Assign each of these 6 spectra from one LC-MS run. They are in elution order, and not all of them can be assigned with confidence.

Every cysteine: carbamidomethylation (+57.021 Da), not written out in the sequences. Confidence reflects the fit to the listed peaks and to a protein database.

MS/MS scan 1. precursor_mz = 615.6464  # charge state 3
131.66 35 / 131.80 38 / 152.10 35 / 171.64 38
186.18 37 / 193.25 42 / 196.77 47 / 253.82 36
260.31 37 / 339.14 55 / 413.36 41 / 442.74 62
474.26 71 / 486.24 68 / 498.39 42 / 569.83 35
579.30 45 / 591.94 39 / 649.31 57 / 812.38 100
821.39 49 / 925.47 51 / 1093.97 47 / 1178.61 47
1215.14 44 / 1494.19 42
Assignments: 579.30 y5 | 812.38 b14-H2O^2+ | 821.39 b14^2+
Matches:
1. FSPSPLSM[+15.9949]KQFIDFGK, probability 0.30
2. something else, probability 0.70

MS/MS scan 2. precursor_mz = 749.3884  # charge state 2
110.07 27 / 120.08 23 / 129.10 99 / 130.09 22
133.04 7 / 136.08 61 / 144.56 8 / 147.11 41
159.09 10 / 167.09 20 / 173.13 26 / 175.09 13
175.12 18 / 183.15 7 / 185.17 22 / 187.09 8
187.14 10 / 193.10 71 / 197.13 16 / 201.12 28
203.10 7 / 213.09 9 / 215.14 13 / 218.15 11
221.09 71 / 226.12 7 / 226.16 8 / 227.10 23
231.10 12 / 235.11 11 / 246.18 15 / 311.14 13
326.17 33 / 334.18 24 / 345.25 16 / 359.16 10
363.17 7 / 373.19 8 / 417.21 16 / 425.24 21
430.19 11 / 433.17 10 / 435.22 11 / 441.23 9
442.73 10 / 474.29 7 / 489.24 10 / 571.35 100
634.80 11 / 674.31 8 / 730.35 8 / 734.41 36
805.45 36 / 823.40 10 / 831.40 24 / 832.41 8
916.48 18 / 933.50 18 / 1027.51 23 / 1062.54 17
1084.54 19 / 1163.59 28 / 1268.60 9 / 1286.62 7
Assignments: -
Matches: unknown

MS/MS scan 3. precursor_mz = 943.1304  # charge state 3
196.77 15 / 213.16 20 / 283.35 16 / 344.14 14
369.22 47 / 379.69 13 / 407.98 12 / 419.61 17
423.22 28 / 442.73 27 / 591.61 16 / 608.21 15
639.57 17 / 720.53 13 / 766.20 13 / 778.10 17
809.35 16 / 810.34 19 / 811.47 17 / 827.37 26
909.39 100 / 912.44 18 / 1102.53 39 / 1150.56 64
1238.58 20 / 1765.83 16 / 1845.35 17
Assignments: 213.16 b2 | 344.14 internal VED | 369.22 y3 | 423.22 internal PPID | 912.44 y8 | 1150.56 y21^2+
Matches:
1. IVEDAPPIDLQAEAQHTSGEVEEPPR, probability 0.60
2. something else, probability 0.40

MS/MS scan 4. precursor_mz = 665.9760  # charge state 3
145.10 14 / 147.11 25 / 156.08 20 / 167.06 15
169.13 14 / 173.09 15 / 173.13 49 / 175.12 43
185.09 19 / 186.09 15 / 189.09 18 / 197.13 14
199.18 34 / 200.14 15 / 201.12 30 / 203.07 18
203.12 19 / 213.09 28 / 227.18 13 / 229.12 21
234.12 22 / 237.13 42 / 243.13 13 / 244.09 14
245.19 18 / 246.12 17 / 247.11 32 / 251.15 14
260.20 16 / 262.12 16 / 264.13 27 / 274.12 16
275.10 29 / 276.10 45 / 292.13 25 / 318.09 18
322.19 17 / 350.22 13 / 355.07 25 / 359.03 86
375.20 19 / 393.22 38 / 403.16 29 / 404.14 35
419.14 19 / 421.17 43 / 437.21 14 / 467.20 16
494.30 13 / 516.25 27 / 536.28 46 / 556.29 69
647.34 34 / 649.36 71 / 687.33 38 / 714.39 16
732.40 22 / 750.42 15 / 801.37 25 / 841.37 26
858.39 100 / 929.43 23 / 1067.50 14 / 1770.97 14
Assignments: -
Matches: unassigned

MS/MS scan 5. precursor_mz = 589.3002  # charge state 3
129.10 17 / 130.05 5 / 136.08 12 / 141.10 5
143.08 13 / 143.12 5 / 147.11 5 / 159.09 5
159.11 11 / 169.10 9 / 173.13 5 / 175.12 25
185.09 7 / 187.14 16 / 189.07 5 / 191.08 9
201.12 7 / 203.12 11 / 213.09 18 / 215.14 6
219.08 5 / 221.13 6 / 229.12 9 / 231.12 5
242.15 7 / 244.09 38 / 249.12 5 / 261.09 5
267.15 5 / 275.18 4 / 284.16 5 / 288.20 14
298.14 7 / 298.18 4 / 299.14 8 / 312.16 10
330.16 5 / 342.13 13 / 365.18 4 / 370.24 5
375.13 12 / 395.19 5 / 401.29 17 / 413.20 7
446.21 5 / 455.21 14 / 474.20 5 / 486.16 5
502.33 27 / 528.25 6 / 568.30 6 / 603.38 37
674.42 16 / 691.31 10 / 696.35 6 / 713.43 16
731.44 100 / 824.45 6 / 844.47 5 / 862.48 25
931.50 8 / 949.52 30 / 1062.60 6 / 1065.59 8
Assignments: -
Matches: unknown

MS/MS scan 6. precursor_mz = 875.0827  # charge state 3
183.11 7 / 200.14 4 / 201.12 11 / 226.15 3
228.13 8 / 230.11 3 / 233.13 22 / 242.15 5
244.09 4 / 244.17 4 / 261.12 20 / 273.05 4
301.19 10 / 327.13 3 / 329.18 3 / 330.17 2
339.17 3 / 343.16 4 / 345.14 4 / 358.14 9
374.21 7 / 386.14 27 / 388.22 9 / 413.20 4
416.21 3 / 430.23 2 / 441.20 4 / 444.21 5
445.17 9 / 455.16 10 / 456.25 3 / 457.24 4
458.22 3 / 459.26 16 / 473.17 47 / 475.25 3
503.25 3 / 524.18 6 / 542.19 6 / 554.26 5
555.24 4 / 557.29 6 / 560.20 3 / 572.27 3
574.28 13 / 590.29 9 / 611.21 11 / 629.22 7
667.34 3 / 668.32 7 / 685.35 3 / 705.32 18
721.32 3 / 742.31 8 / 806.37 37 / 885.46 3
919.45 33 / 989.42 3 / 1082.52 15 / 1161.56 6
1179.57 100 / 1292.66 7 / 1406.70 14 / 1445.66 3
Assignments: -
Matches: unidentified

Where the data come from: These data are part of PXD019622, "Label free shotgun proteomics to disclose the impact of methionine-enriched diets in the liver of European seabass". Organism of origin: Dicentrarchus labrax. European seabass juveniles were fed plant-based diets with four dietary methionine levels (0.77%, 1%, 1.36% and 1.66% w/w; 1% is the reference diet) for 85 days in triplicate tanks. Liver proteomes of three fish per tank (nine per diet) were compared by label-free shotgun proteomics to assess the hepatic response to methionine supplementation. Proteins were proteolysed with trypsin. The experiment used Q Exactive as its mass spectrometer.